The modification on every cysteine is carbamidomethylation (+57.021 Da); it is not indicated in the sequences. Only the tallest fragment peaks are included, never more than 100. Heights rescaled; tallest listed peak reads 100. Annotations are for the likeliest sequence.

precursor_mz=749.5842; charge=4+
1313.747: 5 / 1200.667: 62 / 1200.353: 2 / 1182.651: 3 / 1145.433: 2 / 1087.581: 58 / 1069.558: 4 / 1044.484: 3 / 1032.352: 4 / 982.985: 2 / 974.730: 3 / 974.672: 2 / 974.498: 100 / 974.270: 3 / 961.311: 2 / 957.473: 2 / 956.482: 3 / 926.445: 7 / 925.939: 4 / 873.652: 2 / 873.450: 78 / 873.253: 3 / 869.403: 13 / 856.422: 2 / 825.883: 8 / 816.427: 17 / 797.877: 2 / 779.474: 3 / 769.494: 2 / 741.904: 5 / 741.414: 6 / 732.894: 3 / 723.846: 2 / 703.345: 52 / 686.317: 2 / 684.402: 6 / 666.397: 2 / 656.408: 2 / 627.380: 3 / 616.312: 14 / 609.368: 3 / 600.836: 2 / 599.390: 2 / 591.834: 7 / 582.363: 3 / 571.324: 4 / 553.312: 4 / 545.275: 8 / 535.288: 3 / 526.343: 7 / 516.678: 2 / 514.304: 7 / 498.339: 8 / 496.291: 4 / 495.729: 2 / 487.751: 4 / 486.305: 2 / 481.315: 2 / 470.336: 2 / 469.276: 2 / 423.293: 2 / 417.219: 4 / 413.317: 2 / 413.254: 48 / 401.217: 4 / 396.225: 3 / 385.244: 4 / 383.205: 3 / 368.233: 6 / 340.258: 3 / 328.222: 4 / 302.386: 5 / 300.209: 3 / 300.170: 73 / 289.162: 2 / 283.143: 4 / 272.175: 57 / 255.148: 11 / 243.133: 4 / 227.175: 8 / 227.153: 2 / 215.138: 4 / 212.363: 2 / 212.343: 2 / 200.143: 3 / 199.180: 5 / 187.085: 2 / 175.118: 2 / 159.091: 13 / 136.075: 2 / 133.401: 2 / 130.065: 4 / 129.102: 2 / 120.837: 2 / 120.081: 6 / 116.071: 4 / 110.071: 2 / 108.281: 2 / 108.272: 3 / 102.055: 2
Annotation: y1 = 175.118, y2 = 272.175, y9^2+ = 495.729, y13^2+ = 723.846, y15^2+ = 825.883, y16^2+ = 869.403, y17^2+ = 925.939, b8 = 961.311, b9 = 1032.352, b9^2+ = 516.678, b10 = 1145.433, y2-NH3 = 255.148, a1 = 102.055, H immonium = 110.071, F immonium = 120.081, y17^2+ M+1 = 926.445
Ranking:
1. ESHCSCAEALLSGFEVIDDSRESSGPR	0.90
PTMs: only the fixed ones
Molecular formula: C121H191N37O48S2
Calculated monoisotopic mass: 2994.3084 Da
Precursor error: -0.2 ppm
Backbone bonds with an ion: 9 of 26
Source protein: Adenylate cyclase type 9 (Adcy9, P51830)
Residues: 578-604
Taxon: Mus musculus
Neutral mass: 2994.308 Da
Residues whose order the peaks leave open: E1-E8, G13-F14, E15-D18, D19-G25

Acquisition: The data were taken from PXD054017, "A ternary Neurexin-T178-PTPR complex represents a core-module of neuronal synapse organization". Organisms in this study: Mus musculus and Rattus norvegicus. The sample: material: brain membrane fraction; treatment: none (input membranes); method: Q Exactive HF-X, HCD top25. Cleaved with trypsin. The method of fragmentation was HCD.